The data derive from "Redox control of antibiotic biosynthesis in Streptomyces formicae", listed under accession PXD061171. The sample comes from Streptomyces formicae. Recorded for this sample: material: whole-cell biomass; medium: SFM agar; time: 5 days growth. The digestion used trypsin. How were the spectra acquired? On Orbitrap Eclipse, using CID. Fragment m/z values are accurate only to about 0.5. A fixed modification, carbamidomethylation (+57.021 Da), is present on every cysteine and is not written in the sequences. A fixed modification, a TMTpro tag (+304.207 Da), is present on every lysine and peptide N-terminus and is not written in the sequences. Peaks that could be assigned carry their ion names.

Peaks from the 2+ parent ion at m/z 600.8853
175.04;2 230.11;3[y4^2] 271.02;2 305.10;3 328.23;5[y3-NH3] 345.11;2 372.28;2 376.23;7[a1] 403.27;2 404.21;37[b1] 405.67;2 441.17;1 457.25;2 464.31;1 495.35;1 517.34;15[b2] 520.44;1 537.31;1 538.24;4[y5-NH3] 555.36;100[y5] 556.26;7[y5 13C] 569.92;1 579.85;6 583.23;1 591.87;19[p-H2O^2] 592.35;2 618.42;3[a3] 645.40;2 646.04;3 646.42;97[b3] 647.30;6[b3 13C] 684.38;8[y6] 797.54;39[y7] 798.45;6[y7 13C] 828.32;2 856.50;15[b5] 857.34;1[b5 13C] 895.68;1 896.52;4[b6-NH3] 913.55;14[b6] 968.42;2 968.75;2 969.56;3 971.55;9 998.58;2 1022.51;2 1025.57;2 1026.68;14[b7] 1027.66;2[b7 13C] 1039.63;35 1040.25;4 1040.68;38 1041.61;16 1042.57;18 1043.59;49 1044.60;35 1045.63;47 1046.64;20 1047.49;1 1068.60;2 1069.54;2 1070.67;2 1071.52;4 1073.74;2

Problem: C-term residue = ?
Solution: Residue: arginine (R).

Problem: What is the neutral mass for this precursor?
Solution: In daltons, 1199.756, from (m/z − 1.00728) × 2.

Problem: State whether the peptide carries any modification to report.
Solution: No modification to report.

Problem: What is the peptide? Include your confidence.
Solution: VIEPLGLR
Assignment confidence: near certain, 99%

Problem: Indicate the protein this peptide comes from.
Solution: D-alanyl-D-alanine carboxypeptidase (KY5_2683c, A0A291Q7J8), residues 223 to 230 (other genes whose proteins hold it: 1).

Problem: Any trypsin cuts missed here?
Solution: Missed cleavages: none.

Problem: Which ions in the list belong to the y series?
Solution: y4, y5, y6 and y7.